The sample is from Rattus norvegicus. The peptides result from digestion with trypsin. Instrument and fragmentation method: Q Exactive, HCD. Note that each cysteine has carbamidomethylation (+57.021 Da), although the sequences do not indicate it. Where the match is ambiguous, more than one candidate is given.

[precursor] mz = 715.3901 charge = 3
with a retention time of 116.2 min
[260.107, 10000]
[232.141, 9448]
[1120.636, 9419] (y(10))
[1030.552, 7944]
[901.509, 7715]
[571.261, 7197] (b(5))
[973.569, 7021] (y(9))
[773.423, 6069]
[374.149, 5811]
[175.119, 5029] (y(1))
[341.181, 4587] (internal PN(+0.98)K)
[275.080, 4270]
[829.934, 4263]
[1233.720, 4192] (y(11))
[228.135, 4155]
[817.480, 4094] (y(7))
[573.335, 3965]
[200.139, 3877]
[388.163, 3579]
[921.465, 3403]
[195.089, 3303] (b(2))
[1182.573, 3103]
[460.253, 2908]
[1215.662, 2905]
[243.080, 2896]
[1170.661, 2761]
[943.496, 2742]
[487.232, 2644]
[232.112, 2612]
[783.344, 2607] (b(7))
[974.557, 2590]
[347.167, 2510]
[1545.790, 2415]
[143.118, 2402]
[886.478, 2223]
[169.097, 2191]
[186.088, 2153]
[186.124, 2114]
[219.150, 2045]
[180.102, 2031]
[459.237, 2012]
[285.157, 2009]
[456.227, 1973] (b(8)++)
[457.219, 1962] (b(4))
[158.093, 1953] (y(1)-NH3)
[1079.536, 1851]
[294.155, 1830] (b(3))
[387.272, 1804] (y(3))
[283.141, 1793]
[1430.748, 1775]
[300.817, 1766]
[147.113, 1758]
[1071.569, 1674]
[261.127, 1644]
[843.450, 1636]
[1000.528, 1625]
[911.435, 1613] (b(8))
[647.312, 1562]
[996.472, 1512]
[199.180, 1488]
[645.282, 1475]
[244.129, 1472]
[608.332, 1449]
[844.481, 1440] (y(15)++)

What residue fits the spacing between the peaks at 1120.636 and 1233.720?
They sit 113.084 apart, and that matches leucine or isoleucine (L/I) (residue mass 113.084).

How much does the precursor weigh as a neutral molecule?
Taking the proton mass 1.00728 off the m/z and then multiplying by 3 gives 2143.148 Da.

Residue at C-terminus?
The residue is arginine (R).

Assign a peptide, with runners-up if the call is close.
HGVYNPN(+0.98)KIFGVTTLDIVR (prob. 0.95)

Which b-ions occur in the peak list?
b2, b3, b4, b5, b7 and b8.

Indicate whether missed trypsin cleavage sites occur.
Count: 1. Location: after K8.

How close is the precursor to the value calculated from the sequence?
The m/z should be 715.3881 in theory, so the error is +2.7 ppm.